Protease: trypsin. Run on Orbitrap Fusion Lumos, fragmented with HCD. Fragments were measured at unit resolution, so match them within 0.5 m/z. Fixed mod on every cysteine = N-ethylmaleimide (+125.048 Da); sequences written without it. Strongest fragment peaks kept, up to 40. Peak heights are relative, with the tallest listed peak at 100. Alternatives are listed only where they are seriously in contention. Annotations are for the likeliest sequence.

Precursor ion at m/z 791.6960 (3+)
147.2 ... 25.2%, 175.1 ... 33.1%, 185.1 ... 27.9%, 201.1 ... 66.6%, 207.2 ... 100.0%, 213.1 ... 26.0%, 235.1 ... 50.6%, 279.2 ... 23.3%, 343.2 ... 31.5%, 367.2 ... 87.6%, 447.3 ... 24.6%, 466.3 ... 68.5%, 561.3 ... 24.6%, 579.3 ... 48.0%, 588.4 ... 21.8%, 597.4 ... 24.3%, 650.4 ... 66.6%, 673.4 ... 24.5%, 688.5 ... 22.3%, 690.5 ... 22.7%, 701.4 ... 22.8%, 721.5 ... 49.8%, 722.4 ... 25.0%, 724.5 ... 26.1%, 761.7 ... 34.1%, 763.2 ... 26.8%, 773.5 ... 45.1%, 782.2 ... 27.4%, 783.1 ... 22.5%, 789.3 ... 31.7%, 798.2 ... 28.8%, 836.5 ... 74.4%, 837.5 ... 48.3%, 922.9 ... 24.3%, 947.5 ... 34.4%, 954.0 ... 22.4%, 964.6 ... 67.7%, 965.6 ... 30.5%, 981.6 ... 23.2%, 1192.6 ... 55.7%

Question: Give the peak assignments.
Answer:
* 147.2 = y(1)+
* 207.2 = a(2)+
* 235.1 = b(2)+
* 367.2 = y(3)+
* 466.3 = y(4)+
* 561.3 = y(5)-H2O+
* 579.3 = y(5)+
* 650.4 = y(6)+
* 673.4 = b(6)-NH3+
* 690.5 = b(6)+
* 721.5 = y(7)+
* 722.4 = y(7)+ isotope
* 724.5 = y(13)-H2O++
* 836.5 = y(8)+
* 964.6 = y(9)+
* 965.6 = y(9)+ isotope
* 1192.6 = y(10)+

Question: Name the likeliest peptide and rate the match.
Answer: AYIDNLM[Oxidation]ADGTCQDAAIVGYK
Conf.: secure

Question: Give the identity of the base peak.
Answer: The annotation at m/z 207.2 is a(2)+, which stands for the first 2 residues (AY), charge 1+, minus CO.

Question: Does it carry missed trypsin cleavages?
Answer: It has none.

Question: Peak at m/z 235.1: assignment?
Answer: At m/z 235.1 the ion is b(2)+, which denotes the first 2 residues (AY), charge 1+.